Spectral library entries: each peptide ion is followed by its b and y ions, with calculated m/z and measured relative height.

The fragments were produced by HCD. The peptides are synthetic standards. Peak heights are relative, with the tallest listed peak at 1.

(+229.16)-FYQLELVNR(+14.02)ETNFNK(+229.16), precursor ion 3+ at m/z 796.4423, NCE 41
'376.276' '0.53' [y1]
'377.239' '1.00' [b1]
'490.319' '0.45' [y2]
'540.302' '0.53' [b2]
'576.322' '0.02' [y7 2+]
'633.344' '0.03' [y8 2+]
'637.387' '0.29' [y3]
'668.361' '0.79' [b3]
'739.420' '0.10' [y10 2+]
'751.430' '0.19' [y4]
'768.425' '0.03' [b10 2+]
'781.445' '0.43' [b4]
'803.941' '0.05' [y11 2+]
'852.478' '0.23' [y5]
'860.483' '0.04' [y12 2+]
'875.970' '0.05' [b12 2+]
'910.487' '0.81' [b5]
'924.512' '0.03' [y13 2+]
'949.504' '0.03' [b13 2+]
'981.520' '0.16' [y6]
'1006.044' '0.09' [y14 2+]
'1006.526' '0.13' [b14 2+]
'1023.571' '0.28' [b6]
'1122.640' '0.12' [b7]
'1236.683' '0.06' [b8]

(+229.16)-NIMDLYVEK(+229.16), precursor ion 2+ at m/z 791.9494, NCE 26
'344.213' '0.30' [b1]
'376.276' '0.44' [y1]
'457.297' '0.38' [b2]
'505.318' '0.32' [y2]
'588.338' '0.23' [b3]
'604.387' '0.26' [y3]
'703.365' '1.00' [b4]
'767.450' '0.33' [y4]
'816.449' '0.32' [b5]
'880.534' '0.81' [y5]
'979.512' '0.27' [b6]
'995.561' '0.25' [y6]
'1078.580' '0.21' [b7]
'1126.602' '0.38' [y7]
'1207.623' '0.27' [b8]
'1239.686' '0.17' [y8]

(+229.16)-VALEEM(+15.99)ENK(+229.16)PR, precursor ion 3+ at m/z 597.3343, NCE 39
'175.119' '0.24' [y1]
'272.172' '0.61' [y2]
'315.218' '0.11' [y3 2+]
'329.239' '0.59' [b1]
'372.240' '0.83' [y4 2+]
'400.276' '0.69' [b2]
'436.761' '0.22' [y5 2+]
'510.279' '0.13' [y6 2+]
'513.360' '0.76' [b3]
'574.800' '0.13' [y7 2+]
'629.430' '0.07' [y3]
'642.402' '1.00' [b4]
'695.864' '0.07' [y9 2+]
'731.382' '0.15' [y10 2+]
'759.916' '0.13' [b9 2+]
'771.445' '0.78' [b5]
'808.442' '0.07' [b10 2+]
'872.515' '0.13' [y5]
'918.480' '0.04' [b6]

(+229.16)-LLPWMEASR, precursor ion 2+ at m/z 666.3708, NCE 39
'175.119' '0.34' [y1]
'262.151' '0.05' [y2]
'333.188' '0.30' [y3]
'343.254' '1.00' [b1]
'438.705' '0.03' [y7 2+]
'456.338' '0.83' [b2]
'462.231' '0.04' [y4]
'553.391' '0.03' [b3]
'593.271' '0.08' [y5]
'739.470' '0.28' [b4]
'779.350' '0.09' [y6]
'870.511' '0.12' [b5]
'876.403' '0.76' [y7]
'989.487' '0.28' [y8]
'999.553' '0.10' [b6]
'1070.591' '0.03' [b7]
'1157.623' '0.06' [b8]

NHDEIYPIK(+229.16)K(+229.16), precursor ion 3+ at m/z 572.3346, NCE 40
'252.109' '0.50' [b2]
'367.136' '0.13' [b3]
'367.270' '0.06' [y2 2+]
'376.276' '0.36' [y1]
'423.812' '0.04' [y3 2+]
'472.339' '1.00' [y4 2+]
'496.179' '0.12' [b4]
'553.871' '0.56' [y5 2+]
'609.263' '0.03' [b5]
'610.413' '0.12' [y6 2+]
'674.934' '0.14' [y7 2+]
'732.447' '0.16' [y8 2+]
'846.618' '0.05' [y3]
'943.670' '0.30' [y4]
'1106.734' '0.06' [y5]

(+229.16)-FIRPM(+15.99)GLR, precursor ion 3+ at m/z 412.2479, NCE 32
'175.119' '0.69' [y1]
'288.203' '0.07' [y2]
'295.160' '0.26' [y5 2+]
'323.716' '1.00' [b3 2+]
'345.224' '0.55' [y3]
'372.242' '0.04' [b4 2+]
'377.239' '0.79' [b1]
'429.753' '0.07' [y7 2+]
'474.270' '0.22' [b6 2+]
'490.323' '0.60' [b2]
'492.260' '0.10' [y4]
'530.812' '0.26' [b7 2+]
'589.313' '0.34' [y5]
'646.424' '0.03' [b3]

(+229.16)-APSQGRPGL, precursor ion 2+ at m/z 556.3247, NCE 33
'286.176' '0.59' [y3]
'301.207' '1.00' [b1]
'398.260' '0.02' [b2]
'406.225' '0.07' [y8 2+]
'413.740' '0.97' [b6 2+]
'462.267' '0.02' [b7 2+]
'485.292' '0.07' [b3]
'490.777' '0.05' [b8 2+]
'499.299' '0.04' [y5]
'613.351' '0.11' [b4]
'627.357' '0.03' [y6]
'670.372' '0.06' [b5]
'714.389' '0.06' [y7]
'811.442' '0.90' [y8]
'826.473' '0.04' [b6]

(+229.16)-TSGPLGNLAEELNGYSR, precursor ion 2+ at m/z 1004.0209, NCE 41
'175.119' '0.59' [y1]
'262.151' '0.21' [y2]
'331.218' '0.87' [b1]
'418.250' '0.68' [b2]
'425.214' '0.07' [y3]
'475.271' '0.71' [b3]
'482.236' '0.31' [y4]
'572.324' '0.10' [b4]
'596.279' '0.28' [y5]
'685.408' '0.34' [b5]
'709.363' '0.41' [y6]
'742.430' '0.30' [b6]
'838.405' '0.42' [y7]
'856.473' '1.00' [b7]
'967.448' '0.14' [y8]
'969.557' '0.21' [b8]
'1038.485' '0.20' [y9]
'1040.594' '0.12' [b9]
'1151.569' '0.15' [y10]
'1169.636' '0.14' [b10]
'1298.679' '0.13' [b11]
'1322.634' '0.14' [y12]
'1676.824' '0.10' [y16]